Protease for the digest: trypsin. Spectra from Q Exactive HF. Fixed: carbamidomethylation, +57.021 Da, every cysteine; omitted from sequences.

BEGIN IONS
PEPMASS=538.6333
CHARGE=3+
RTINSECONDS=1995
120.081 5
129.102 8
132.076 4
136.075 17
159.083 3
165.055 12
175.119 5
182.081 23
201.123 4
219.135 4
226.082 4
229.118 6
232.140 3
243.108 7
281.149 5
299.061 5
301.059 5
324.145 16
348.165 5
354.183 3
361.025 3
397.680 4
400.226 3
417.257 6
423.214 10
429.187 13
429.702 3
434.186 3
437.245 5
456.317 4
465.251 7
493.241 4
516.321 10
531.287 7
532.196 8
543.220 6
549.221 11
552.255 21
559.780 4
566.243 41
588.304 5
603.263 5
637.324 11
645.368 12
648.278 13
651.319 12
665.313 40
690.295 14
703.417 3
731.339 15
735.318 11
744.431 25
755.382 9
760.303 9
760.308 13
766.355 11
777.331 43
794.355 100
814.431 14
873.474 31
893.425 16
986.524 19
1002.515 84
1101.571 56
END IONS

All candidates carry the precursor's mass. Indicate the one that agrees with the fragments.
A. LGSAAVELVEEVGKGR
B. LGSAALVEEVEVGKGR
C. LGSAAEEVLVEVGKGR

Best fit: B

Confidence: secure
What each peak is: y1 (175.119) | y2 (232.140) | b5 (400.226) | y4 (417.257) | y8 2+ (437.245) | y5 (516.321) | y6 (645.368) | y7 (744.431) | y8 (873.474) | y9 (1002.515) | y10 (1101.571)
Looks chimeric with: NQWHVEVY/2 at m/z 537.75, with y1 (182.081) | b2 (243.108) | y2 (281.149) | b3 (429.187) | b4 (566.243) | b5 (665.313) | b6 (794.355) | b7 (893.425)